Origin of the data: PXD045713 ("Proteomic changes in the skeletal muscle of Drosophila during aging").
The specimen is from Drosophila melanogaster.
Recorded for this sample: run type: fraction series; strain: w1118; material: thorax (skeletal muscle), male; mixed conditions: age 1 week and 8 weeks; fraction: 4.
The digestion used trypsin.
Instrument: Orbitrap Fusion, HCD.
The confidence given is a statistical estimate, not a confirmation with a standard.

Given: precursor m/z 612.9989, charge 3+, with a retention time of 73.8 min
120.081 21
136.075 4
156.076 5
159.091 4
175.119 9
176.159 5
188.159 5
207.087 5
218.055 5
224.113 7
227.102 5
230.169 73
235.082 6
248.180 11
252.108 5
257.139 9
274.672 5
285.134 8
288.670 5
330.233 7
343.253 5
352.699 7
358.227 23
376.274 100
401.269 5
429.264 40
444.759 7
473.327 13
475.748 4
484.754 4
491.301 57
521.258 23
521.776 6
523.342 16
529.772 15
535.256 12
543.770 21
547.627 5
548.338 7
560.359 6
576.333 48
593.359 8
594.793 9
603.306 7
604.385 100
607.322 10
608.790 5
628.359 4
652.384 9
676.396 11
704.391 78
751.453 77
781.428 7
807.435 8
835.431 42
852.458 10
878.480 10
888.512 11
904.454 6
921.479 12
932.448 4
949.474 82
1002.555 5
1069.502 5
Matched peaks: {"120.081": "imm F", "224.113": "int. NH-CO", "230.169": "cleaved tag", "252.108": "int. NH", "257.139": "int. HF-CO", "285.134": "int. HF", "330.233": "a1+", "358.227": "b1+", "376.274": "y1+", "401.269": "a2+", "429.264": "b2+", "444.759": "y5++", "491.301": "y2+", "535.256": "b7-NH3++", "543.770": "b7++", "548.338": "a3+", "576.333": "b3+", "604.385": "y3+", "607.322": "prec-NH3+++", "608.790": "b8-NH3++", "676.396": "a4+", "704.391": "b4+", "751.453": "y4+", "807.435": "a5+", "835.431": "b5+", "888.512": "y5+", "921.479": "a6+", "932.448": "b6-NH3+", "949.474": "b6+", "1002.555": "y6+", "1069.502": "b7-NH3+"}
Suggested sequence: (+229.16)-QAFQMNHFLDK(+229.16)
Conf.: almost certain, 99%
Other possibilities: nothing close
Mods: a TMT 6/10/11-plex tag on the N-terminus and a TMT 6/10/11-plex tag on K11; Calculated monoisotopic mass: 1835.9758 Da; Precursor mass error: -0.5 ppm; Intensity explained: 78%; Precursor neutral mass: 1835.975 Da